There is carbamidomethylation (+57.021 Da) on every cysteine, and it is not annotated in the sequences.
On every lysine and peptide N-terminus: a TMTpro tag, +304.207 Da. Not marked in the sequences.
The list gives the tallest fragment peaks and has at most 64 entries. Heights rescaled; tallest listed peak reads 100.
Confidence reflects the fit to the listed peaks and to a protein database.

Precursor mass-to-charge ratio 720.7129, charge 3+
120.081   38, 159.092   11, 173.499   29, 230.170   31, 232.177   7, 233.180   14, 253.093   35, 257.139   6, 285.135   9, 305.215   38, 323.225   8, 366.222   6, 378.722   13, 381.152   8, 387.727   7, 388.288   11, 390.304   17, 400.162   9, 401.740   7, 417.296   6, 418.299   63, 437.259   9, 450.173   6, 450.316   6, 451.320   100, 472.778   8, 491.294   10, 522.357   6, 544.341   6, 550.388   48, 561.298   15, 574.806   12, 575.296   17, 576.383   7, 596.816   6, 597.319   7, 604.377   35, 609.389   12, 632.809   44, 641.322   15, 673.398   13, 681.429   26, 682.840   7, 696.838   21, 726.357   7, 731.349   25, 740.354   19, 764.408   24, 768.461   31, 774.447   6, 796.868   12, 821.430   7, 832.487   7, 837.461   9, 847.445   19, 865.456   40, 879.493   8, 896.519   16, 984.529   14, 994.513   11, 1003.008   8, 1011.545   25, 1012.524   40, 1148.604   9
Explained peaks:
y_1 451.320
y_2 550.388
y_3 681.429
y_4 768.461
y_5 896.519
y_6 1011.545
y_7 1148.604
y_7++ 574.806
b_1 418.299
b_2 604.377
b_3 764.408
b_4 865.456
b_5 1012.524
b_6++ 575.296
b_7++ 632.809
b_8++ 696.838
b_9++ 740.354
y_5-NH3 879.493
b_4-H2O 847.445
b_5-H2O 994.513
b_9-H2O++ 731.349
b_10-H2O++ 796.868
a_1 390.304
a_2 576.383
a_4 837.461
a_5 984.529
HD internal 253.093
FH-CO internal 257.139
FH internal 285.135
HDQ internal 381.152
FHD internal 400.162
imm. F 120.081
imm. W 159.092
cleaved tag 305.215
Best candidate: LWCTFHDQSMVK, probability 99%
Calculated mass: 2159.1153 Da
Error: +0.7 ppm
Matched intensity: 74%
Cleavages seen: 11 of 11
Precursor neutral mass: 2159.117 Da
Order not fixed by the main ion series: none

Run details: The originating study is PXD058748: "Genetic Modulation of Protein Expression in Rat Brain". The sample analysed here came from Rattus norvegicus. Digestion: trypsin. Note that the data were acquired on Orbitrap Fusion with HCD fragmentation.